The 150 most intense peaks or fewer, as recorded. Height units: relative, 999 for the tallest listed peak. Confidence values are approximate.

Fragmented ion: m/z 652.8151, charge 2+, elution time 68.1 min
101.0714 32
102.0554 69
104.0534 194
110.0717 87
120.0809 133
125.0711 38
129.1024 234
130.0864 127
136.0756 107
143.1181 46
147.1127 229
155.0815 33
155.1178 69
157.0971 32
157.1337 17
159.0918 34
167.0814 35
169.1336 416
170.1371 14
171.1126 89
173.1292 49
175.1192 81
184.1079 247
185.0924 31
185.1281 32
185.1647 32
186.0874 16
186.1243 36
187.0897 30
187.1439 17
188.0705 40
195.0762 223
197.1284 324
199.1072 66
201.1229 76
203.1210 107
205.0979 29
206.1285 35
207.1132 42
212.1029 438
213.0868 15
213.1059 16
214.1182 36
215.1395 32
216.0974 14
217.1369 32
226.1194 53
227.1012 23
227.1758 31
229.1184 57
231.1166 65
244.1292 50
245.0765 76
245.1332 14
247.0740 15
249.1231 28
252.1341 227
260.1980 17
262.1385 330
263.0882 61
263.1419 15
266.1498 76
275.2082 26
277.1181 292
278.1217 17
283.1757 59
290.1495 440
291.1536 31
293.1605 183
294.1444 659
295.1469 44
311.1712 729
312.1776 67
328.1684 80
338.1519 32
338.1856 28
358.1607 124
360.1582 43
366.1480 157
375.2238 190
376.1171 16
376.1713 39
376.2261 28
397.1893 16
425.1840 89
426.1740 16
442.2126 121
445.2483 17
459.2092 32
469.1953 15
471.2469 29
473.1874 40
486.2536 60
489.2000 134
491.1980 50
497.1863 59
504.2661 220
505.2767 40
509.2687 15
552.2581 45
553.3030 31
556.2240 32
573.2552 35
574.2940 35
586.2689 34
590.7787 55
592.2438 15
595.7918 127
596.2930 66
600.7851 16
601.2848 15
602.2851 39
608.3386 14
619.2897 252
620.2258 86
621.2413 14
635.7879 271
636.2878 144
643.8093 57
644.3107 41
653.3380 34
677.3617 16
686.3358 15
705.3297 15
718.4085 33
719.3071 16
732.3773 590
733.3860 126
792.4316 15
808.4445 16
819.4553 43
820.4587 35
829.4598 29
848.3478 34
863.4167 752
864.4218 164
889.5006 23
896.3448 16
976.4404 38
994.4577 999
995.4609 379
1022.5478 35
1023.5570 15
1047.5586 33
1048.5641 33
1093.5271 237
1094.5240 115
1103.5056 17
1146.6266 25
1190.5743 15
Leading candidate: NPVMMLDEIDK, probability 0.99
Theoretical neutral mass: 1303.6152 Da | Precursor mass error: +0.3 ppm | Explained intensity: 71% | Cleavages seen: 10 of 10 | Precursor neutral mass: 1303.616 Da | Residues whose order the peaks leave open: none
Peak annotations:
102.0554,imm(E)
104.0534,imm(M)
129.1024,y1-H2O
130.0864,y1-NH3
147.1127,y1
169.1336,PV-CO internal
170.1371,PV-CO internal isotope
184.1079,a2
195.0762,b2-NH3
197.1284,PV internal
201.1229,LD-CO internal
203.1210,VM-CO internal
212.1029,b2
213.1059,b2 isotope
217.1369,ML-CO internal
229.1184,LD internal
231.1166,VM internal
244.1292,y2-H2O
245.0765,DE internal
245.1332,ML internal
262.1385,y2
263.0882,MM internal
263.1419,y2 isotope
283.1757,a3
293.1605,b3-H2O
294.1444,b3-NH3
295.1469,b3-NH3 isotope
311.1712,b3
312.1776,b3 isotope
328.1684,PVM internal
358.1607,LDE internal
360.1582,MLD internal
375.2238,y3
376.1713,MML internal
376.2261,y3 isotope
425.1840,b4-NH3
442.2126,b4
459.2092,PVMM internal
471.2469,LDEI internal
473.1874,DEID internal
486.2536,y4-H2O
489.2000,MLDE internal
491.1980,MMLD internal
504.2661,y4
556.2240,b5-NH3
573.2552,b5
595.7918,y10++
596.2930,y10++ isotope
619.2897,y5
643.8093,precursor-H2O++
644.3107,precursor-H2O++ isotope
686.3358,b6
732.3773,y6
733.3860,y6 isotope
863.4167,y7
864.4218,y7 isotope
976.4404,y8-H2O
994.4577,y8
995.4609,y8 isotope
1093.5271,y9
1094.5240,y9 isotope
1190.5743,y10

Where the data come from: Source species: Myxococcus xanthus DK 1622. The protease here was trypsin. MS/MS acquired on Q Exactive.